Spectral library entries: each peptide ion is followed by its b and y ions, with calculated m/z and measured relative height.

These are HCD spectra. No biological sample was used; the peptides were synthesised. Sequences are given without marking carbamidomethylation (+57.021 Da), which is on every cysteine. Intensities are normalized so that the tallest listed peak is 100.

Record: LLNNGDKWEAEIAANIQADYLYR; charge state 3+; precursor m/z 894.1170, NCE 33
{175.119, 27} "y1"
{227.175, 14} "b2"
{338.182, 18} "y2"
{341.218, 7} "b3"
{451.266, 10} "y3"
{455.261, 3} "b4"
{535.767, 4} "b9++"
{571.285, 10} "b10++"
{614.330, 42} "y4"
{627.310, 9} "b6"
{635.807, 25} "b11++"
{692.349, 10} "b12++"
{727.867, 6} "b13++"
{729.357, 20} "y5"
{755.405, 2} "b7"
{763.386, 3} "b14++"
{800.394, 45} "y6"
{876.949, 6} "b16++"
{928.452, 100} "y7"
{941.484, 7} "b8"
{963.473, 3} "y16++"
{1041.536, 28} "y8"
{1070.526, 9} "b9"
{1141.564, 16} "b10"
{1155.579, 46} "y9"
{1226.616, 40} "y10"
{1270.606, 45} "b11"
{1297.654, 32} "y11"
{1383.690, 5} "b12"
{1410.738, 3} "y12"
{1525.765, 4} "b14"

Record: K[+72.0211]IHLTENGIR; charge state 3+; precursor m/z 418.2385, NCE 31
{144.605, 1} "y2++"
{175.119, 50} "y1"
{226.137, 9} "b3++"
{230.137, 3} "y4++"
{282.679, 8} "b4++"
{288.203, 15} "y2"
{294.659, 1} "y5++"
{314.207, 7} "b2"
{333.203, 24} "b5++"
{345.182, 3} "y6++"
{345.224, 65} "y3"
{397.724, 5} "b6++"
{401.725, 1} "y7++"
{451.266, 93} "b3"
{454.745, 2} "b7++"
{459.267, 100} "y4"
{470.254, 23} "y8++"
{483.256, 2} "b8++"
{526.796, 3} "y9++"
{564.350, 24} "b4"
{588.310, 51} "y5"
{665.398, 20} "b5"
{689.358, 24} "y6"
{794.441, 10} "b6"
{802.442, 11} "y7"
{908.484, 1} "b7"
{939.501, 1} "y8"
{965.505, 3} "b8"

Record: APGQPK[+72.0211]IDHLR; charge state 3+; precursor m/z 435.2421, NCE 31
{169.097, 11} "b2"
{175.119, 31} "y1"
{213.135, 4} "y3++"
{226.119, 2} "b3"
{270.648, 3} "y4++"
{288.203, 7} "y2"
{326.177, 4} "b6++"
{327.190, 5} "y5++"
{354.177, 9} "b4"
{425.262, 15} "y3"
{427.248, 2} "y6++"
{451.230, 1} "b5"
{475.775, 100} "y7++"
{540.289, 17} "y4"
{568.315, 21} "y9++"
{616.841, 12} "y10++"
{651.346, 1} "b6"
{653.373, 18} "y5"
{764.430, 1} "b7"
{853.489, 4} "y6"
{950.542, 34} "y7"

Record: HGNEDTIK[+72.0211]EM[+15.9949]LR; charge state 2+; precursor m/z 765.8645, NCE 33
{175.119, 80} "y1"
{195.088, 100} "b2"
{288.203, 86} "y2"
{309.131, 15} "b3"
{438.173, 20} "b4"
{553.200, 24} "b5"
{564.281, 10} "y4"
{654.248, 9} "b6"
{764.397, 13} "y5"
{767.332, 9} "b7"
{877.481, 7} "y6"
{967.448, 7} "b8"
{978.529, 12} "y7"
{1222.598, 10} "y9"
{1336.641, 18} "y10"
{1393.663, 28} "y11"

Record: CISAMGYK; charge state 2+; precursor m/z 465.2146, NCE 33
{147.113, 24} "y1"
{274.122, 8} "b2"
{285.141, 1} "y5++"
{310.176, 21} "y2"
{361.154, 6} "b3"
{367.198, 35} "y3"
{498.238, 26} "y4"
{569.275, 16} "y5"
{656.307, 100} "y6"
{769.391, 10} "y7"

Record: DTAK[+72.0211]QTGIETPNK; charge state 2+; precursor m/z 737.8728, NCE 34
{147.113, 14} "y1"
{217.082, 14} "b2"
{261.156, 13} "y2"
{288.119, 6} "b3"
{351.195, 4} "y6++"
{358.208, 100} "y3"
{430.230, 5} "y8++"
{459.256, 43} "y4"
{488.235, 15} "b4"
{588.299, 18} "y5"
{594.317, 2} "y10++"
{616.294, 3} "b5"
{701.383, 5} "y6"
{717.341, 4} "b6"
{758.404, 41} "y7"
{774.363, 2} "b7"
{859.452, 71} "y8"
{887.447, 2} "b8"
{987.511, 44} "y9"
{1187.627, 21} "y10"
{1258.664, 8} "y11"

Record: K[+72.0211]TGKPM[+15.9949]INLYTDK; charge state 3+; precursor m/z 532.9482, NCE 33
{147.113, 69} "y1"
{262.140, 46} "y2"
{292.674, 3} "b5++"
{302.171, 22} "b2"
{363.187, 45} "y3"
{366.191, 7} "b6++"
{422.733, 7} "b7++"
{479.755, 28} "b8++"
{487.287, 5} "b4"
{507.252, 4} "y8++"
{526.251, 52} "y4"
{536.297, 5} "b9++"
{555.779, 100} "y9++"
{619.826, 9} "y10++"
{639.335, 32} "y5"
{648.337, 37} "y11++"
{668.352, 16} "b11++"
{698.861, 42} "y12++"
{731.376, 13} "b6"
{753.378, 32} "y6"
{866.462, 23} "y7"
{958.503, 11} "b8"
{1013.497, 9} "y8"
{1071.587, 9} "b9"
{1110.550, 75} "y9"